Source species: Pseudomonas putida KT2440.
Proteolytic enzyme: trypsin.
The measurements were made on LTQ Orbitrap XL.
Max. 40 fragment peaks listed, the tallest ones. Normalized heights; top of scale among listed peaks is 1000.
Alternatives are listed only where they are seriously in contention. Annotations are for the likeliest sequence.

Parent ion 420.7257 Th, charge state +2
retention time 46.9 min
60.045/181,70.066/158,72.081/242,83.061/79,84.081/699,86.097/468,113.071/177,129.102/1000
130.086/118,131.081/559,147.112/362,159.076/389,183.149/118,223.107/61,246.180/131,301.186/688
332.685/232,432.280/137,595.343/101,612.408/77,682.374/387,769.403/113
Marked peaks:
S immonium: 60.045
V immonium: 72.081
K-NH3 immonium: 84.081
y1-H2O: 129.102
y1-NH3: 130.086
a2: 131.081
y1: 147.112
b2: 159.076
y2: 246.180
y6-H2O(2+): 332.685
y4: 432.280
y5: 595.343
y6: 682.374
y7: 769.403
Peptide matches:
  ASSYSVVK	0.98
PTMs: none | Elemental formula: C37H61N9O13 | Theoretical neutral mass: 839.4389 Da | Mass error: -2.4 ppm | Share of listed intensity explained: 72% | Source protein: DNA topoisomerase 1 (topA, Q88KZ9) | Protein's organism: Pseudomonas putida